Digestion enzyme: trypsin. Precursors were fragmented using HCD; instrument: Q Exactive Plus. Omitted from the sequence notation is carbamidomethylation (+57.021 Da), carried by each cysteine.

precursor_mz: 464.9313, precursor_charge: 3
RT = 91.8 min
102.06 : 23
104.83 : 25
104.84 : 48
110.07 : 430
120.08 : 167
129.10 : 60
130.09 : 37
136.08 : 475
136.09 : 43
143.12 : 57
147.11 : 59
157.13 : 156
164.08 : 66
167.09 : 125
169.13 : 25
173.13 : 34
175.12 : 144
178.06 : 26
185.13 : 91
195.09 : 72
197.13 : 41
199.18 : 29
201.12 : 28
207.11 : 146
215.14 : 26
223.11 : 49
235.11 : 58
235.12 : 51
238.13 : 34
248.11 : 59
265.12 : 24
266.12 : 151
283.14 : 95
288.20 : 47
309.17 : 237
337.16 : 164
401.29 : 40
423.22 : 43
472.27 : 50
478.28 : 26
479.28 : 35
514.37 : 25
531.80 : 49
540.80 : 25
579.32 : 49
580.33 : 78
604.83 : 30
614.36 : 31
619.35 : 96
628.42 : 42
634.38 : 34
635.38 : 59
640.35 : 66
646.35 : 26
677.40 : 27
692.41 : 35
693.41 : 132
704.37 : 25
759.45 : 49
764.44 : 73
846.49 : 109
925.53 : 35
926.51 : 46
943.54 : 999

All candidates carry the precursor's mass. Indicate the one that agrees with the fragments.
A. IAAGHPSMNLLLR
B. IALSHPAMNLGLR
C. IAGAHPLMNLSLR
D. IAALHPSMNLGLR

Option A. Totals of matched b and y ions: 13 for A, 6 for B, 9 for C and 5 for D.

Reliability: 0.99
Fragment ions: 943.54 is y8+, 110.07 is immonium H, 337.16 is AAGH internal, 157.13 is a2+, 266.12 is AGH internal, 175.12 is y1+, 167.09 is GH-CO internal, 846.49 is y7+, 185.13 is b2+, 195.09 is GH internal, 640.35 is y12++, 235.12 is HP internal, 472.27 is y8++, 531.80 is y9-H2O++, 759.45 is y6+, 288.20 is y2+, 926.51 is y8-NH3+, 628.42 is y5+, 401.29 is y3+, 925.53 is y8-H2O+, 604.83 is y11++, 540.80 is y9++, 514.37 is y4+